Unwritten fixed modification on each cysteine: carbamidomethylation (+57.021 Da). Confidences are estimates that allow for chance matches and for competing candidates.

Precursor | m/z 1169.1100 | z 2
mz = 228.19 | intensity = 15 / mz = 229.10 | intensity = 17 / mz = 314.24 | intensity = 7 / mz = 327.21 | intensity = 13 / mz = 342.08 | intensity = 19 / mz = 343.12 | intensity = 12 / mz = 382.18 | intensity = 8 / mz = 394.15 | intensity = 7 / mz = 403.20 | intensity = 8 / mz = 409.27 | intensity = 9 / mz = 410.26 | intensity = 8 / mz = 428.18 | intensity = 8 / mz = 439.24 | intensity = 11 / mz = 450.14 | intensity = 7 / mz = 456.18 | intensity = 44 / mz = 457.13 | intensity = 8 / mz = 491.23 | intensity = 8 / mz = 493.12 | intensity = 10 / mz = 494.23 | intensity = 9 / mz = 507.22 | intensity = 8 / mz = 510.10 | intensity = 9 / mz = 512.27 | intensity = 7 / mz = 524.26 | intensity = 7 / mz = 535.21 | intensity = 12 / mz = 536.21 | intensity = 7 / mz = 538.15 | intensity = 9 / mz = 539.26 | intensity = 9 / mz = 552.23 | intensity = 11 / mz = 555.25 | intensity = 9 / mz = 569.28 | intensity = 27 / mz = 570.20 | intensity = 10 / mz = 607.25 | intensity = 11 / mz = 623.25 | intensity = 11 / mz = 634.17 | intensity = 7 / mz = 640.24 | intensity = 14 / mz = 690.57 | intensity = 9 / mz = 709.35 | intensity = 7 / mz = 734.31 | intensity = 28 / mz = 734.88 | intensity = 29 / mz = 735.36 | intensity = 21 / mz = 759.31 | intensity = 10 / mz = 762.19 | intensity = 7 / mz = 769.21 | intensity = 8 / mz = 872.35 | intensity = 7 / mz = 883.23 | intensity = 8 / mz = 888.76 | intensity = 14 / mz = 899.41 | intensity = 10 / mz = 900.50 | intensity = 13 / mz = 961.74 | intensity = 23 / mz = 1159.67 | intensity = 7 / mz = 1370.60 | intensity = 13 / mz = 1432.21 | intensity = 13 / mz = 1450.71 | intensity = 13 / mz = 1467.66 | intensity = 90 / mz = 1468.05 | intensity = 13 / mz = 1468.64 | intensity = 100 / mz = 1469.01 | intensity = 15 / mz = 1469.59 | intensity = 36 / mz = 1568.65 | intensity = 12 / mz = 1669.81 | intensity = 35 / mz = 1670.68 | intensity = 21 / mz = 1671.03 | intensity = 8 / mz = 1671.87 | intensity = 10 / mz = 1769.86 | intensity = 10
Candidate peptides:
1) INNNLVTTPPNTSVLNNQVER - near certain
Elemental formula: C98H165N31O35
Error: -1.3 ppm
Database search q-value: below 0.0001
Precursor neutral mass: 2336.205 Da
Residues the ladder does not order: I1-N2, P10-N11, T12-V14, N16-Q18, V19-R21
Fragment annotation:
- 403.20: y3 +VER
- 759.31: y6 +NNQ
- 872.35: y7 +L
- 1159.67: y10 +TSV
- 1370.60: y12 +PN
- 1467.66: y13 +P
- 734.31: y13^2
- 1568.65: y14 +T
- 1669.81: y15 +T
- 228.19: b2 +IN
- 342.08: b3 +N
- 456.18: b4 +N
- 569.28: b5 +L
- 769.21: b7 +VT
- 1450.71: y13-NH3
- 439.24: b4-NH3
- 552.23: b5-NH3
- 314.24: a3
- 428.18: a4
- 640.24: a6
- 457.13: b4 13C
- 570.20: b5 13C
- 1670.68: y15 13C

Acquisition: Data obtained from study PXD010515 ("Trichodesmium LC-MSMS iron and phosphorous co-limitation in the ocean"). Derived from Trichodesmium erythraeum IMS101. Sample conditions: strain: IMS101. Enzyme: trypsin. Acquisition instrument: Orbitrap Fusion. MS2 resolution: low (0.5 m/z tolerance).